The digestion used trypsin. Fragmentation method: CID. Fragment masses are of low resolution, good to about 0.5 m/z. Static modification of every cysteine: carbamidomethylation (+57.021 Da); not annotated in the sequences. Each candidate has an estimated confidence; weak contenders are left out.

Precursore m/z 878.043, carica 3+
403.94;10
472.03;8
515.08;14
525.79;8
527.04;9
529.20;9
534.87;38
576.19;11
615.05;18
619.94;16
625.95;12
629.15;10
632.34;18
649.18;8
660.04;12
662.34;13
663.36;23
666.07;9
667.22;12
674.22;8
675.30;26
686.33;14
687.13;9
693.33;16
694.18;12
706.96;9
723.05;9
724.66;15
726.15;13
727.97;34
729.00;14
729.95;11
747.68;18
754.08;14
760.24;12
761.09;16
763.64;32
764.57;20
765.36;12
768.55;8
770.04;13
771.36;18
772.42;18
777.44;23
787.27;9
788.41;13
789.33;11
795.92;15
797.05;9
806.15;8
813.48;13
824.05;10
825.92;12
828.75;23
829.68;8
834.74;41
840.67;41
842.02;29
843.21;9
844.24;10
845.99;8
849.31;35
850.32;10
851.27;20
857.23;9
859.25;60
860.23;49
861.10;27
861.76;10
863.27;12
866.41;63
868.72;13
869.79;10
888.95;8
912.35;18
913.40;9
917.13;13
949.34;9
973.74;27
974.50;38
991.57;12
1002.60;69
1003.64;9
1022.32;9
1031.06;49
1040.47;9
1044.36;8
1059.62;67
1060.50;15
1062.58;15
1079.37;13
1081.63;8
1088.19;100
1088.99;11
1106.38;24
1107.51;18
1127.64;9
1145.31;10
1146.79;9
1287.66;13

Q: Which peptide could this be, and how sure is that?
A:
1. (ac)-ADDNGGGGDDYVSEAVRPEGDTHTR - 99%

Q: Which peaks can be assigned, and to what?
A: {"b(5)": 515.08, "y(9)++": 534.87, "b(7) or y(5)": 629.15, "y(6) or b(8)": 686.33, "y(13)++": 727.97, "y(22)+++": 763.64, "y(14)-H2O++": 768.55, "y(14)++": 777.44, "y(24)+++": 840.67, "y(15)++": 859.25, "y(8)": 912.35, "y(8) isotope": 913.40, "y(18)++ or b(20)++": 1002.60, "y(19)++": 1031.06, "y(20)++": 1059.62, "b(11)": 1079.37, "y(21)++": 1088.19, "y(22)++": 1145.31}

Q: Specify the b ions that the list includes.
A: b5 and b11.

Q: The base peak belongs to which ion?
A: m/z 1088.19: y(21)++, the last 21 residues (GGGGDDYVSEAVRPEGDTHTR), charge 2+.

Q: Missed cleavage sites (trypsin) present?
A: None were missed.